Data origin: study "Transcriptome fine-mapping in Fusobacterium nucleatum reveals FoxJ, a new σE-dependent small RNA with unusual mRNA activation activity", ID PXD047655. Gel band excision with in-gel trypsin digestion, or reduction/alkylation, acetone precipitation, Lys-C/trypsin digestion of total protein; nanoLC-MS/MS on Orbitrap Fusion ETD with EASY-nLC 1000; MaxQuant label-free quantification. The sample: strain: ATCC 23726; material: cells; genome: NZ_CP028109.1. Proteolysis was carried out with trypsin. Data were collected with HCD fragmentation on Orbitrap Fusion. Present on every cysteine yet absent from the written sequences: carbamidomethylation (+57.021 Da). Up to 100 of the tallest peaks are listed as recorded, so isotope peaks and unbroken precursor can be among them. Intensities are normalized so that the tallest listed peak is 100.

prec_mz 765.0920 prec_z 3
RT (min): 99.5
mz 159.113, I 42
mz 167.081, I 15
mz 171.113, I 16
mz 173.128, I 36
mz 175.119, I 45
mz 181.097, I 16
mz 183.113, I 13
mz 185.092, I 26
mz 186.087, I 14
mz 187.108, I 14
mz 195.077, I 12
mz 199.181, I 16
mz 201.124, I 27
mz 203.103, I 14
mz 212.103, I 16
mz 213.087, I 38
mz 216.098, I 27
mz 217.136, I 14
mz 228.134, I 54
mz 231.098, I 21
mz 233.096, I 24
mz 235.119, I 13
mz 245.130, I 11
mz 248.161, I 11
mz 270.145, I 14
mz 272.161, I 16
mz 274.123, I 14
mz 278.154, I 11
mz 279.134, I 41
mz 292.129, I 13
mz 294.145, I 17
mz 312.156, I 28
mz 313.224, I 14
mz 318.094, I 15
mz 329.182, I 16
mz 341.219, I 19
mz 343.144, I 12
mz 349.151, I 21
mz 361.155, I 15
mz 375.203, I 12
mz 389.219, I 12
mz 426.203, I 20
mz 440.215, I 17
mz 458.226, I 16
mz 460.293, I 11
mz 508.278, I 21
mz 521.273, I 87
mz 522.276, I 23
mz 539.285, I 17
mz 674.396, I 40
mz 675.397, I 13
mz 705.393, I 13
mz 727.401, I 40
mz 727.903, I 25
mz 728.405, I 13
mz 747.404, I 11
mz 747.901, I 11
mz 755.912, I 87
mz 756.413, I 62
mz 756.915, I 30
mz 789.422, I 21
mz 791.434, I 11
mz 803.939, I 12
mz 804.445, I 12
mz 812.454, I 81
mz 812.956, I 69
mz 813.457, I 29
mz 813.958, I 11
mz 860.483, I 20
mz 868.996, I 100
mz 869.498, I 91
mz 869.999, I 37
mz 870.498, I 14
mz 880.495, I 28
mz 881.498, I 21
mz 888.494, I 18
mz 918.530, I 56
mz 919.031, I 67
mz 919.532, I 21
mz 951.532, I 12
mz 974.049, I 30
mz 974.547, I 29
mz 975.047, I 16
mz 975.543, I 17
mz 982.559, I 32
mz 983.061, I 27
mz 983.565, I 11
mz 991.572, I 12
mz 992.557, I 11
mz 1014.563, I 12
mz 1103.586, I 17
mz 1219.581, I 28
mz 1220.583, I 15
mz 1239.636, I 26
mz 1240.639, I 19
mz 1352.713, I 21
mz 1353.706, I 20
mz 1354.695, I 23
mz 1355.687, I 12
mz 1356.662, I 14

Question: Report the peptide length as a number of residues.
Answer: 20 residues in total.

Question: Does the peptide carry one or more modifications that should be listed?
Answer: No reportable modification.

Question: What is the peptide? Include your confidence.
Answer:
1) ETVQVIIGPHVEFVATELRR, very high

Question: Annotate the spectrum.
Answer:
m/z 175.12: y(1)+
m/z 674.40: y(5)+
m/z 991.57: y(8)+
m/z 727.40: y(12)++
m/z 755.91: y(13)++
m/z 812.45: y(14)++
m/z 869.00: y(15)++
m/z 918.53: y(16)++
m/z 982.56: y(17)++
m/z 231.10: b(2)+
m/z 458.23: b(4)+
m/z 1103.59: y(9)-NH3+
m/z 747.40: y(13)-NH3++
m/z 803.94: y(14)-NH3++
m/z 860.48: y(15)-NH3++
m/z 974.05: y(17)-NH3++
m/z 213.09: b(2)-H2O+
m/z 312.16: b(3)-H2O+
m/z 440.22: b(4)-H2O+
m/z 539.29: b(5)-H2O+
m/z 203.10: a(2)+
m/z 272.16: int(VAT)
m/z 329.18: int(TVQ)
m/z 341.22: int(QVI)
m/z 675.40: y(5)+ M+1
m/z 727.90: y(12)++ M+1
m/z 728.41: y(12)++ M+2
m/z 747.90: y(13)-NH3++ M+1
m/z 756.41: y(13)++ M+1
m/z 756.92: y(13)++ M+2
m/z 804.45: y(14)-NH3++ M+1
m/z 812.96: y(14)++ M+1
m/z 813.46: y(14)++ M+2
m/z 813.96: y(14)++ M+3
m/z 869.50: y(15)++ M+1
m/z 870.00: y(15)++ M+2
m/z 870.50: y(15)++ M+3
m/z 919.03: y(16)++ M+1
m/z 919.53: y(16)++ M+2
m/z 974.55: y(17)-NH3++ M+1
m/z 975.05: y(17)-NH3++ M+2
m/z 975.54: y(17)-NH3++ M+3
m/z 983.06: y(17)++ M+1
m/z 983.57: y(17)++ M+2
Probably co-isolated: SVYQGQYILSTYVDGSLNRK, charge 3, m/z 764.39; its peaks: b(2)+ 187.11, y(7)+ 789.42, y(8)+ 888.49, y(11)+ 1239.64, y(12)+ 1352.71